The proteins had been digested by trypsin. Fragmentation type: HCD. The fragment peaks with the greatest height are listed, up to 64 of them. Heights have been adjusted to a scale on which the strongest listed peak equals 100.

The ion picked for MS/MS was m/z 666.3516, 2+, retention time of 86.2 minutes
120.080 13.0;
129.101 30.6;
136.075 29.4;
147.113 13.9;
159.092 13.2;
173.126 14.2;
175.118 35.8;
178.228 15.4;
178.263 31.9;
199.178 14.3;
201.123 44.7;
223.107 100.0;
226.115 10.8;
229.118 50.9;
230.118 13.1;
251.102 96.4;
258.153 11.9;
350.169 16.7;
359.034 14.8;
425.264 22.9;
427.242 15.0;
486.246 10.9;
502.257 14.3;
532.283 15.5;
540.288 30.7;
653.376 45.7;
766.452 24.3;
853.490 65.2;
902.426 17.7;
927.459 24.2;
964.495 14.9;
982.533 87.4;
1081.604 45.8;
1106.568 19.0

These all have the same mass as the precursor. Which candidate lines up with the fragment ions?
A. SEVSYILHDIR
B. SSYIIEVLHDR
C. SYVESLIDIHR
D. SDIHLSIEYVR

Candidate C.

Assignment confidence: 99%
Assigned peaks: immonium Y = 136.075 | y1 = 175.118 | SL internal = 201.123 | a2 = 223.107 | VE internal = 229.118 | b2 = 251.102 | b3 = 350.169 | y3 = 425.264 | y7++ = 427.242 | y4 = 540.288 | y5 = 653.376 | y6 = 766.452 | y7 = 853.490 | y8 = 982.533 | y9 = 1081.604